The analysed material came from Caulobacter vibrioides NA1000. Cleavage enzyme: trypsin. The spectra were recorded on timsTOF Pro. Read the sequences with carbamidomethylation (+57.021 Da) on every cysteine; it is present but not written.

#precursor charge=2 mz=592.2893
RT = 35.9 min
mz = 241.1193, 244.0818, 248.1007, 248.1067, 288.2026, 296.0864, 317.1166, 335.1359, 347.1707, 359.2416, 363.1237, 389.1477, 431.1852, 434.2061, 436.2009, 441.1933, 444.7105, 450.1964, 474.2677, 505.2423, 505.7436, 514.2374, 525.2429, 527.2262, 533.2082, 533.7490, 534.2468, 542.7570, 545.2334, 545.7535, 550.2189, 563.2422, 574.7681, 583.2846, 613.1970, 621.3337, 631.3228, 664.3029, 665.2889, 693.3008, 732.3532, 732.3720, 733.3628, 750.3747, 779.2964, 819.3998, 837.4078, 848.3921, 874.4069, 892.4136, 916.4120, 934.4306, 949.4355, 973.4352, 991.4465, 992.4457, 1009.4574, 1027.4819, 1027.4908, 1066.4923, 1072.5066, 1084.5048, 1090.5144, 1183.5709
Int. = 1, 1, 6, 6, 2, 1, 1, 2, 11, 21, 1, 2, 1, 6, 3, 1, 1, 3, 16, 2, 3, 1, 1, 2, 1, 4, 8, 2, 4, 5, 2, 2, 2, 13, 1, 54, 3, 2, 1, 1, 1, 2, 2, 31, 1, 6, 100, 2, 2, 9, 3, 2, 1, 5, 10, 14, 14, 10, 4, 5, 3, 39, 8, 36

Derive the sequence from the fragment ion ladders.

Converting the precursor at m/z 592.2893 (2+) to neutral mass gives 1182.564 Da.

y ions read from the C-terminal end; the starting point is water plus a proton (19.018):
y2 288.2026: +269.1848 = perhaps L/I + R (order unknown)
y3 359.2416: +71.0390 = A
y4 474.2677: +115.0261 = D
y5 621.3337: +147.0660 = F
y6 750.3747: +129.0410 = E
y7 837.4078: +87.0331 = S
y8 1027.4819: +190.0741 = W(+3.99)
y9 1084.5048: +57.0229 = G
Between the last y ion and the whole peptide (MH+): 99.07 = V

For the b series, read from the N-terminus and start from a proton (1.007):
b? 347.1707: +346.1634 = a gap, left open
b? 434.2061: +87.0354 = S
b? 563.2422: +129.0361 = E
b? 1009.4574: +446.2152 = a gap, left open
MH+ minus water minus the last b ion: 156.10 = R

Across the two ladders, b 1009.4574 to the complement of y 288.2026: 113.08 = L/I

The matching sequence is VGW(kyn)SEFDAIR, which has a calculated mass of 1182.567 Da. Caveat: nothing in these steps tells L from I.

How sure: 90%
Identified fragments: internal GW(kyn) = 248.10; y2 = 288.20; internal GW(kyn)S = 335.14; b3 = 347.17; y3 = 359.24; b4 = 434.21; y4 = 474.27; y8-H2O 2+ = 505.24; y8 2+ = 514.24; y9-H2O 2+ = 533.75; y9-NH3 2+ = 534.25; y9 2+ = 542.76; b5-H2O = 545.23; b5 = 563.24; p-H2O 2+ = 583.28; y5 = 621.33; y6-H2O = 732.37; y6-NH3 = 733.36; y6 = 750.37; y7-H2O = 819.40; y7 = 837.41; b9-H2O = 991.45; b9 = 1009.46; y8 = 1027.48; y9-H2O = 1066.49; y9 = 1084.50; p = 1183.57